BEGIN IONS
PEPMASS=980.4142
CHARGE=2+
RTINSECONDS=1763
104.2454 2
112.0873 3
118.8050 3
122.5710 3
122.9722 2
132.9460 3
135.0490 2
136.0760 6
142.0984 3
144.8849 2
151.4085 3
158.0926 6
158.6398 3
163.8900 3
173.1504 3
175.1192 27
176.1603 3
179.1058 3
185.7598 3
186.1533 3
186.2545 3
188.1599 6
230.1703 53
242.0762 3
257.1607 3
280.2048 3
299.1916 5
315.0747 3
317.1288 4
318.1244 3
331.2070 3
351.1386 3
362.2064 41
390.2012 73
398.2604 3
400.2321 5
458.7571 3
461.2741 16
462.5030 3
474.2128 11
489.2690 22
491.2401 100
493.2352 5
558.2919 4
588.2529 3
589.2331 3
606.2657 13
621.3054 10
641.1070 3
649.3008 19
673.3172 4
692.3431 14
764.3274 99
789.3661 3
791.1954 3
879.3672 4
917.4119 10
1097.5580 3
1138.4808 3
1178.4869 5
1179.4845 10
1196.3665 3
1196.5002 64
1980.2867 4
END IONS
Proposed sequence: [TMT6plex]-C[Carbamidomethyl]VC[Carbamidomethyl]DPGYSGEDC[Carbamidomethyl]GVR, 99%
Modifications: a TMT 6/10/11-plex tag on the N-terminus, carbamidomethylation on C1, carbamidomethylation on C3 and carbamidomethylation on C12 | Molecular formula: C75[13C]4H123N22[15N]O29S3 | Cleavages seen: 9 of 14 | Neutral mass: 1958.814 Da
Matched peaks: 112.0873 -> imm. R-NH3 | 136.0760 -> imm. Y | 158.0926 -> y1-NH3 | 175.1192 -> y1 | 230.1703 -> intact tag | 257.1607 -> y2-NH3 | 317.1288 -> internal C[Carbamidomethyl]GV | 331.2070 -> y3 | 362.2064 -> a1 | 390.2012 -> b1 | 461.2741 -> a2 | 474.2128 -> y4-NH3 | 489.2690 -> b2 | 491.2401 -> y4 | 588.2529 -> y5-H2O | 606.2657 -> y5 | 621.3054 -> a3 | 649.3008 -> b3 | 764.3274 -> b4 | 879.3672 -> y8 | 1178.4869 -> y11-H2O | 1179.4845 -> y11-NH3 | 1196.5002 -> y11

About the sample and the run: Source organism: Mus musculus. The sample: strain: C57BL/6 background; material: tibialis anterior muscle; health: mixed: healthy and Duchenne muscular dystrophy models; multiplexed genotypes: wild type, mdx, mdx52 (3 mice each); fraction: IEF fraction 11. Peptides were generated by digestion with trypsin. Instrument: Q Exactive, HCD.